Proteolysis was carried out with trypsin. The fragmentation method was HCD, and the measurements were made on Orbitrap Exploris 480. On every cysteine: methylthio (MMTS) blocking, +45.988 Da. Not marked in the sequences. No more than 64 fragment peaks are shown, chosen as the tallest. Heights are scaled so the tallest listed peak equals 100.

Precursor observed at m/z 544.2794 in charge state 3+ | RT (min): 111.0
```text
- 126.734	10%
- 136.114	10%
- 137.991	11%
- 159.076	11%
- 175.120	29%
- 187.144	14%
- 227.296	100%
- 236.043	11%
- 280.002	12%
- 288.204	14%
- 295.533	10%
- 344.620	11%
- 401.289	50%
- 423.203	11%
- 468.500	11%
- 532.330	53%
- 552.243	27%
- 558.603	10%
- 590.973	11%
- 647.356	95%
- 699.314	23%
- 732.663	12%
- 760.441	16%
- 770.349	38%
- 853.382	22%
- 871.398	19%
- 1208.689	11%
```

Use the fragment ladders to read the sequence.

A precursor at m/z 544.2794 with charge 3+ means a neutral mass of 1629.816 Da.

y ladder from the C-terminus, baseline water + proton = 19.018:
y1 175.120: +156.102 = R
y2 288.204: +113.084 = L/I
y3 401.289: +113.085 = L/I
y4 532.330: +131.041 = M
y5 647.356: +115.026 = D
y6 760.441: +113.085 = L/I
Taking the last y ion from MH+ leaves 870.38 = an unresolved gap

From a start of one proton (1.007), the b ions read from the N-terminal end:
b 423.203: +422.196 = an unresolved gap
b 552.243: +129.040 = E
b 699.314: +147.071 = F
b 770.349: +71.035 = A
b 871.398: +101.049 = T

Putting the steps together: {422.196}EFATLDMLLR. This is not a full sequence. Leu and Ile weigh the same, so both are written L.

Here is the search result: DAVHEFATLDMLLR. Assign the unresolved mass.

Gap 422.196 -> DAVH (422.191)
Peptide mass: 1629.818 Da (calculated).

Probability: 99%
Annotated peaks: 647.356 -> y(5); 532.330 -> y(4); 401.289 -> y(3); 770.349 -> b(7); 175.120 -> y(1); 552.243 -> b(5); 699.314 -> b(6); 853.382 -> b(8)-H2O; 871.398 -> b(8); 760.441 -> y(6); 288.204 -> y(2); 159.076 -> a(2); 423.203 -> b(4)